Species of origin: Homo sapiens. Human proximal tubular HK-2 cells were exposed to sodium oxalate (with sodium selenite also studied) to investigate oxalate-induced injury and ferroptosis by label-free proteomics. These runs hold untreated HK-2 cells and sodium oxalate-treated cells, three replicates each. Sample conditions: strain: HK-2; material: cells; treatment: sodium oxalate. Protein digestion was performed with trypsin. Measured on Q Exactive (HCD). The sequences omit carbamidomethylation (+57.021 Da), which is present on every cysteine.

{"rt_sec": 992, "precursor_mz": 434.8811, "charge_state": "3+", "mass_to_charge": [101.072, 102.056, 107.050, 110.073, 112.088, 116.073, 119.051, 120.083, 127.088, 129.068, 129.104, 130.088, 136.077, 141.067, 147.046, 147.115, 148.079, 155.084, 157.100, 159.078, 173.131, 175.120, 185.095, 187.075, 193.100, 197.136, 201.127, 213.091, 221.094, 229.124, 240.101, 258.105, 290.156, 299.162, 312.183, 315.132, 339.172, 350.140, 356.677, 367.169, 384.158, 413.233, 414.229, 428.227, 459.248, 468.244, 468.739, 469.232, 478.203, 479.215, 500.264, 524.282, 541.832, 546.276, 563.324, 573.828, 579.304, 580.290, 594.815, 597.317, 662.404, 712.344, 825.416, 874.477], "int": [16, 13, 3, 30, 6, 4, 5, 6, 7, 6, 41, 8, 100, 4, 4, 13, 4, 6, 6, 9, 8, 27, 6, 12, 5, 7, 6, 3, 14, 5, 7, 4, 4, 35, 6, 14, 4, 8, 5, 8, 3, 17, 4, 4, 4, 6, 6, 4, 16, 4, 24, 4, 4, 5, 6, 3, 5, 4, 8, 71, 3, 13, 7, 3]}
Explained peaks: y_1 (175.120), y_2 (312.183), y_3 (413.233), y_4 (500.264), y_5 (597.317), y_5++ (299.162), y_6 (712.344), y_6++ (356.677), y_7 (825.416), b_2 (221.094), b_3 (350.140), b_4 (478.203), y_2-NH3++ (148.079), y_5-H2O (579.304), y_5-NH3 (580.290), y_5-H2O++ (290.156), y_8-H2O++ (468.244), y_8-NH3++ (468.739), a_2 (193.100), int. PS-CO (157.100), int. GE-CO (159.078), int. PS (185.095), int. GE (187.075), int. DP (213.091), int. GEQ (315.132), immonium Q (101.072), immonium E (102.056), immonium H (110.073), immonium R-NH3 (112.088), immonium Y (136.077)
Interpretation: YGEQIDPSTHR (confidence 0.99)
Chemical formula: C55H83N17O20 | Calculated monoisotopic mass: 1301.6000 Da | Precursor error: +16.4 ppm | Explained intensity: 70% | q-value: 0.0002 | Species: Homo sapiens | Cleavage: one end was not made by the enzyme